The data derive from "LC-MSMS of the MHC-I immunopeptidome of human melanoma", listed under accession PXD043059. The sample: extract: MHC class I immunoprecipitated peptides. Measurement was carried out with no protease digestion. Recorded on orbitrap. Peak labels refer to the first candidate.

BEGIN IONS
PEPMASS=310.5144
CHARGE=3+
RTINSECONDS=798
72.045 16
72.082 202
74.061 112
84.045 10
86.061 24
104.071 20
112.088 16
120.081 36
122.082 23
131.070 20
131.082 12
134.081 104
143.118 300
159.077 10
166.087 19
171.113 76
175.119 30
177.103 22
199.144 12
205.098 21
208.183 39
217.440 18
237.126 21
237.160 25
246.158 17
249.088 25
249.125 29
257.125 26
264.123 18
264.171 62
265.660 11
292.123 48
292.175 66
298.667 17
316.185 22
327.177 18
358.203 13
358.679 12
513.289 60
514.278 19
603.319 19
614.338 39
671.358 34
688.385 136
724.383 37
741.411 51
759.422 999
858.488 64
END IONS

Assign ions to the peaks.
175.119 is y1, 246.158 is y2, 265.660 is y5^2+, 316.185 is y6^2+, 688.385 is y7, 759.422 is y8, 858.488 is y9, 171.113 is b2, 513.289 is y5-NH3, 614.338 is y6-NH3, 671.358 is y7-NH3, 741.411 is y8-H2O, 143.118 is a2, 131.082 is GT-CO internal, 159.077 is GT internal, 72.082 is Imm-V, 74.061 is Imm-T, 112.088 is Imm-R-NH3

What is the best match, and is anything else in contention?
#1 AVAGTGARAR (confident)